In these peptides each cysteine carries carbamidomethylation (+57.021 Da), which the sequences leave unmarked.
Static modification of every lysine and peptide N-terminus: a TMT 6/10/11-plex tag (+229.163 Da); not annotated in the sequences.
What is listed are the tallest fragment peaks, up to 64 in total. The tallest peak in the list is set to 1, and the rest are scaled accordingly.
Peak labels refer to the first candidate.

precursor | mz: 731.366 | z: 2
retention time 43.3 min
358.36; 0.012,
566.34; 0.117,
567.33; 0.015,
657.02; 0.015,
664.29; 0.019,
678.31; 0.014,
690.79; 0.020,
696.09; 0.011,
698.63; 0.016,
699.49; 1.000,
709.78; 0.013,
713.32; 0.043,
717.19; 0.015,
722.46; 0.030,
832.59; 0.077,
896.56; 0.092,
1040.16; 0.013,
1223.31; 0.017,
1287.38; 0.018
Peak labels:
y4: 566.34
b5: 896.56
p-H2O++: 722.46
y4 13C: 567.33
Assignment: QM[Oxidation]LYDYVER, highly likely
Modified residues: oxidation on M2 | Molecular formula: C62[13C]4H101N14[15N]O20S | Intensity explained: 16% | Cleavages seen: 1 of 8 | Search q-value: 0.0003 | Organism: Homo sapiens | Observed mass: 1460.717 Da | Order not fixed by the main ion series: Q1-D5, Y6-R9

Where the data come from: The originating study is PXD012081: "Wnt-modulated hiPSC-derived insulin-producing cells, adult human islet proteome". The sample comes from Homo sapiens. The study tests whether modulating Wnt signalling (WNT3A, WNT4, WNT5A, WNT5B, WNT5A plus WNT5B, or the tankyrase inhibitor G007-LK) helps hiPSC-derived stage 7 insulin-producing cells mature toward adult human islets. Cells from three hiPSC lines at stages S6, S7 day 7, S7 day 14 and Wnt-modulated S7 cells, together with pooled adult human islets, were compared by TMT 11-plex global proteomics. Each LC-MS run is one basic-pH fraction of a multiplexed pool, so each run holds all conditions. The sample: run type: fraction series; material: hiPSC-derived pancreatic endocrine cells and adult pancreatic islets (mixed in TMT pool); extract: basic pH reversed-phase peptide fraction. Cleaved with trypsin. Recorded with CID fragmentation (instrument: Orbitrap Fusion). Fragment tolerance: 0.5 m/z.